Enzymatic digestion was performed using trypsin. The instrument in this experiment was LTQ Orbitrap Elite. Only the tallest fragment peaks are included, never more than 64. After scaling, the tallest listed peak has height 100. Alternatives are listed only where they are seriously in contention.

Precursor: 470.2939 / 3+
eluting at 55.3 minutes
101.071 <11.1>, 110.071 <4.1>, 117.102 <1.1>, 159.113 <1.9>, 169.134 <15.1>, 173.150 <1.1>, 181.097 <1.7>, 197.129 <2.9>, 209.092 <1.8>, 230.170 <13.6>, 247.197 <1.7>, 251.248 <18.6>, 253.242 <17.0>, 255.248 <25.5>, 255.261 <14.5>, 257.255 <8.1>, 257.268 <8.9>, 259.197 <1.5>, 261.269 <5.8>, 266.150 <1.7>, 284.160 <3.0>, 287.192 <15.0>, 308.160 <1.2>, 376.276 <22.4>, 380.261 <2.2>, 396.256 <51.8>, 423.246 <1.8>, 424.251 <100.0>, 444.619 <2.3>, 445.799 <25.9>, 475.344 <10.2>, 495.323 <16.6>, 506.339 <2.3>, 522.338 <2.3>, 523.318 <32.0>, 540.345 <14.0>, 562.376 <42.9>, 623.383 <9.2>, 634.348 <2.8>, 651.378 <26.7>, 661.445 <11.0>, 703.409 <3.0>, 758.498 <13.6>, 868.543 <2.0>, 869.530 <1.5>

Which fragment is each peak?
376.276 y1 | 475.344 y2 | 562.376 y3 | 661.445 y4 | 758.498 y5 | 287.192 b1 | 424.251 b2 | 523.318 b3 | 651.378 b4 | 868.543 y6-H2O | 869.530 y6-NH3 | 634.348 b4-NH3 | 259.197 a1 | 396.256 a2 | 495.323 a3 | 623.383 a4 | 169.134 int PV-CO | 197.129 int PV | 266.150 int PVS-H2O | 284.160 int PVS | 101.071 imm. Q | 110.071 imm. H | 230.170 whole tag

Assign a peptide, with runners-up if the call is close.
- [+229.1629]-GHVQPVSVK[+229.1629], 0.99

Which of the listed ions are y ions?
y1, y2, y3, y4 and y5.

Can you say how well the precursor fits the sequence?
The theoretical value, m/z 470.2941, yields a relative error of -0.4 ppm.

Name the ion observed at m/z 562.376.
mz=562.376; ion=y3; description=the last 3 residues (SVK), charge 1+